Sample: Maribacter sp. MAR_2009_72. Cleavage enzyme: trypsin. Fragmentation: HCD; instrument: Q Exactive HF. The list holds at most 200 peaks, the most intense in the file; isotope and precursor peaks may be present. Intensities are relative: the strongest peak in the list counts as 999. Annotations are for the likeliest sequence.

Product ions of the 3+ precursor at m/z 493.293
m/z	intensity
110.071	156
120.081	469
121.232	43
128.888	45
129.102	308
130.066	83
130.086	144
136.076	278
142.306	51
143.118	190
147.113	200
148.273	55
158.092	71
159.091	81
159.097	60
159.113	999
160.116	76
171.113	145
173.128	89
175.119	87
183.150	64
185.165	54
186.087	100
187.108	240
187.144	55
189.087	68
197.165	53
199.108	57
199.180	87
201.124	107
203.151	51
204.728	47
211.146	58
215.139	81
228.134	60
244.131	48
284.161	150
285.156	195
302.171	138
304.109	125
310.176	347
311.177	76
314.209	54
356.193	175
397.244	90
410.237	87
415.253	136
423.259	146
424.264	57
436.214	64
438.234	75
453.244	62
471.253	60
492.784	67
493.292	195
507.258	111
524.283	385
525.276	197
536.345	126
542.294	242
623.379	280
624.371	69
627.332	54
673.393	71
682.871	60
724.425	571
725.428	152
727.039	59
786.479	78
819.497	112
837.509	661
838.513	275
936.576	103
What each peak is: 147.113: y1; 310.176: y2; 423.259: y3; 536.345: y4; 623.379: y5; 724.425: y6; 837.509: y7; 936.576: y8; 187.108: b2; 244.131: b3; 471.253: b5; 542.294: b6; 129.102: y1-H2O; 130.086: y1-NH3; 819.497: y7-H2O; 453.244: b5-H2O; 524.283: b6-H2O; 159.113: a2; 493.292: precursor+++; 143.118: int. GL-CO; 158.092: int. NA-CO; 171.113: int. GL; 173.128: int. SL-CO; 186.087: int. NA; 187.144: int. LT-CO; 189.087: int. TS; 201.124: int. SL; 215.139: int. LT; 228.134: int. LN; 284.161: int. LTS-H2O; 285.156: int. GLN; 302.171: int. LTS; 314.209: int. VLT; 356.193: int. GLNA; 415.253: int. LTSL; 136.076: immonium Y; 160.116: a2 iso1; 311.177: y2 iso1; 424.264: y3 iso1; 725.428: y6 iso1; 838.513: y7 iso1
Plausible peptides:
1) SVGLNAVLTSLLYK (0.99)
PTMs: none
Monoisotopic mass: 1476.8552 Da
Explained intensity: 74%
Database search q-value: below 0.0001